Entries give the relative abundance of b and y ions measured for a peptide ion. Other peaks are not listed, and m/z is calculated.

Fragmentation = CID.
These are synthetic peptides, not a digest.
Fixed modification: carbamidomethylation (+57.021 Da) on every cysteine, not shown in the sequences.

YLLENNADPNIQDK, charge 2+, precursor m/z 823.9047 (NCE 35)
262.140 20 y2
277.155 60 b2
390.239 150 b3
503.282 50 y4
519.281 50 b4
564.768 20 y10++
617.325 40 y5
633.324 40 b5
685.831 290 y12++
714.378 999 y6
742.373 30 y13++
747.367 50 b6
829.405 90 y7
900.442 200 y8
933.431 480 b8
1014.485 140 y9
1128.528 270 y10
1144.527 30 b10
1257.611 370 b11
1370.655 80 y12
1385.670 50 b12
1500.697 40 b13

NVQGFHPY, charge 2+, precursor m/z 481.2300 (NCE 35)
182.081 30 y1
214.119 310 b2
279.134 60 y2
342.177 170 b3
374.674 80 y6++
390.693 40 b7++
399.199 60 b4
416.193 280 y3
424.208 130 y7++
546.267 100 b5
563.261 60 y4
620.283 420 y5
683.326 60 b6
748.341 999 y6
780.379 30 b7

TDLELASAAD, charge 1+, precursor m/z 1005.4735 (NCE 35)
434.188 20 y5
459.209 40 b4
547.272 30 y6
572.293 60 b5
643.330 210 b6
730.362 130 b7
801.399 999 b8
872.436 949 b9

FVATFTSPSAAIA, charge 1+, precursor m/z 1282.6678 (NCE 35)
529.298 240 y6
566.297 13 b5
616.330 114 y7
717.378 51 y8
754.377 63 b7
864.446 63 y9
938.462 38 b9
965.494 89 y10
1009.499 202 b10
1036.531 101 y11
1080.536 430 b11
1193.620 999 b12

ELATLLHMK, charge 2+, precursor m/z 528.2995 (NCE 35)
243.134 175 b2
278.153 375 y2
314.171 62 b3
371.718 150 y6++
389.727 25 b7++
407.236 412 y7++
415.219 487 b4
455.247 37 b8++
463.778 200 y8++
641.380 624 y5
742.428 662 y6
778.446 187 b7
813.465 999 y7
909.486 87 b8

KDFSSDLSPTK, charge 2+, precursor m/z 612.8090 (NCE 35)
244.129 70 b2
248.160 30 y2
345.213 280 y3
374.198 30 y7++
391.198 60 b3
432.245 170 y4
478.230 20 b4
539.756 20 b10++
545.329 599 y5
565.262 30 b5
660.356 80 y6
680.289 519 b6
747.388 180 y7
793.373 100 b7
834.420 280 y8
880.405 280 b8
977.457 20 b9
981.489 519 y9
1078.505 190 b10
1096.516 999 y10

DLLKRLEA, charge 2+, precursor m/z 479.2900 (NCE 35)
229.118 310 b2
308.692 40 y5++
313.703 30 b5++
332.182 30 y3
342.202 70 b3
365.235 689 y6++
370.245 40 b6++
421.777 999 y7++
434.766 490 b7++
470.297 200 b4
488.283 240 y4
616.378 569 y5
626.398 60 b5
729.462 410 y6
739.482 50 b6

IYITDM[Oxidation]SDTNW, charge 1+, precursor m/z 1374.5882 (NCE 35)
491.286 20 b4
606.313 30 b5
622.247 40 y5
753.349 180 b6
769.282 130 y6
840.381 100 b7
884.309 120 y7
955.408 360 b8
985.357 220 y8
1056.455 360 b9
1098.441 240 y9
1170.498 999 b10
1261.504 30 y10

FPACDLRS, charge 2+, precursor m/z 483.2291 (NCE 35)
245.128 120 b2
262.151 20 y2
316.166 40 b3
325.650 20 y5++
361.169 50 y6++
375.235 649 y3
409.695 999 y7++
430.708 500 b7++
476.196 100 b4
490.262 80 y4
591.223 460 b5
650.293 160 y5
704.307 10 b6
721.330 400 y6
818.383 60 y7
860.408 20 b7

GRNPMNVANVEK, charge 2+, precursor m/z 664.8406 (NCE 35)
214.130 79 b2
276.155 236 y2
328.173 213 b3
375.224 225 y3
385.192 45 b7++
420.711 90 b8++
425.226 22 b4
452.731 34 y8++
477.732 258 b9++
489.267 337 y4
501.258 56 y9++
527.267 393 b10++
556.266 281 b5
558.279 67 y10++
560.304 494 y5
591.788 157 b11++
636.330 90 y11++
659.372 90 y6
670.309 157 b6
769.377 618 b7
773.415 168 y7
840.414 685 b8
904.456 34 y8
954.457 752 b9
1001.508 427 y9
1053.526 999 b10
1115.551 225 y10
1182.568 887 b11